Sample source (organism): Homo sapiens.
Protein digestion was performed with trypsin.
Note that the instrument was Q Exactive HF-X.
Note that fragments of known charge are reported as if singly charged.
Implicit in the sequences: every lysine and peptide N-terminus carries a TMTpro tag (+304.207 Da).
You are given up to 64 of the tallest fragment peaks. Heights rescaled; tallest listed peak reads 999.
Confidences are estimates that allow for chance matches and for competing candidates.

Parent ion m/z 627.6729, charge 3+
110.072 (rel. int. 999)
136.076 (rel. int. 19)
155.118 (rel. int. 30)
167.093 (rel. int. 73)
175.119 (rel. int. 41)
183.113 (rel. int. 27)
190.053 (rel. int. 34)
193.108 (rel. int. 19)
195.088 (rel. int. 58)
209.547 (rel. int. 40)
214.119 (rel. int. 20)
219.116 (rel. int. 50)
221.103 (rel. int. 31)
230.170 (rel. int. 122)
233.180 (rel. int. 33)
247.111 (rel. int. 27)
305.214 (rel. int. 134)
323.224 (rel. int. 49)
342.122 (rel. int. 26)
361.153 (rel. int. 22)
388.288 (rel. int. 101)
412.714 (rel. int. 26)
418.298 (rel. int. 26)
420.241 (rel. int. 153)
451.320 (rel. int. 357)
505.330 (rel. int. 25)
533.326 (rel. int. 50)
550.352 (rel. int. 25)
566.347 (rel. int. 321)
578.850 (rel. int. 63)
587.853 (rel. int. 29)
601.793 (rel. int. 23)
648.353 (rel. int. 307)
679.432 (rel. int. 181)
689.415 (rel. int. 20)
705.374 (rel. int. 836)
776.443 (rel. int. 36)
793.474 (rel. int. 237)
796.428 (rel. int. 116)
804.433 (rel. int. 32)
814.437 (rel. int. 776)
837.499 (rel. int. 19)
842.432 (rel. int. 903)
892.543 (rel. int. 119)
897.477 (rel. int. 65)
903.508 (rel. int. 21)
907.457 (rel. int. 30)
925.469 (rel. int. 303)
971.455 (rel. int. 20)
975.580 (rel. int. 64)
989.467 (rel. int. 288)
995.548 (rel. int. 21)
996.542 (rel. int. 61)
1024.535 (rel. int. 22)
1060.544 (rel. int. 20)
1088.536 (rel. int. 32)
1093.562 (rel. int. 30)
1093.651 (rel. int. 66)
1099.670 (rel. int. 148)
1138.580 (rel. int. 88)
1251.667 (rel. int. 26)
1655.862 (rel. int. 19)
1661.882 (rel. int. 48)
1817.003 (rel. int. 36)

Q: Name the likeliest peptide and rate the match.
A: DIDGHM(ox)VNLDK
Reliability: 0.99

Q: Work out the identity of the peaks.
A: {"110.07": "immonium H", "842.43": "b_5", "705.37": "b_4", "814.44": "a_5", "451.32": "y_1", "566.35": "y_2", "648.35": "b_3", "925.47": "b_6-CH4SO", "989.47": "b_6", "793.47": "y_4", "679.43": "y_3", "420.24": "b_1", "305.21": "whole tag", "892.54": "y_5", "1138.58": "b_8-CH4SO", "167.09": "int GH-CO", "975.58": "y_6-CH4SO", "195.09": "int GH", "219.12": "int M(ox)V-CO", "533.33": "b_2", "776.44": "y_4-NH3", "1088.54": "b_7", "247.11": "int M(ox)V", "342.12": "int GHM(ox)", "1251.67": "b_9-CH4SO", "412.71": "b_5-H2O^2+", "505.33": "a_2", "601.79": "b_8^2+", "361.15": "int M(ox)VN", "1024.54": "b_7-CH4SO", "214.12": "int VN", "1060.54": "a_7", "971.46": "b_6-H2O"}